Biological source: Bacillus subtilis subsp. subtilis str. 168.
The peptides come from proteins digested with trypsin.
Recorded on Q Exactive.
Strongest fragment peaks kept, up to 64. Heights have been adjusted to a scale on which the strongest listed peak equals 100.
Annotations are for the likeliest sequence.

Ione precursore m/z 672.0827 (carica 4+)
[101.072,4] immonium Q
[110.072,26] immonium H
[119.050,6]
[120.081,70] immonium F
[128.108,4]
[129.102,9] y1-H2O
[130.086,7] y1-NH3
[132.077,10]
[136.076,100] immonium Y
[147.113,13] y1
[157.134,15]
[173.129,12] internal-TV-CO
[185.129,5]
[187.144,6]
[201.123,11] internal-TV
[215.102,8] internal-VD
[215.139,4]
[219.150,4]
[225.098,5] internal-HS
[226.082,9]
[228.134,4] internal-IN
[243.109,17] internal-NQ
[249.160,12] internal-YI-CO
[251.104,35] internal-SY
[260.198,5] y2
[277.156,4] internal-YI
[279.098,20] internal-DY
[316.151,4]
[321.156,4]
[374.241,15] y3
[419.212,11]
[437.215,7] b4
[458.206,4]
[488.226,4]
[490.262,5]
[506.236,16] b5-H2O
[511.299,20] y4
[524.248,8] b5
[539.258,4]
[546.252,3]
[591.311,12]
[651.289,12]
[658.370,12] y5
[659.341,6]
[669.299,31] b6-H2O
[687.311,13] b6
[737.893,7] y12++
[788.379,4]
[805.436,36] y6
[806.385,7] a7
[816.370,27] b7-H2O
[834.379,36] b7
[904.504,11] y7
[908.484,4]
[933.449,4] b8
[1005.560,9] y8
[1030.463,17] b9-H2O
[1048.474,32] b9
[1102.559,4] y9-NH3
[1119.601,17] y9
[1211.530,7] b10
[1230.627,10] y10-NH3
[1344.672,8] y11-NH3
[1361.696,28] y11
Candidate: EAVHSYFVDYINQNTVFFHNLK - 0.99
Modifications: none; Molecular formula: C126H177N31O35; Monoisotopic mass: 2684.3023 Da; Mass error: -0.2 ppm; Cleavages seen: 17 of 21; Organism: Bacillus subtilis; Observed mass: 2684.302 Da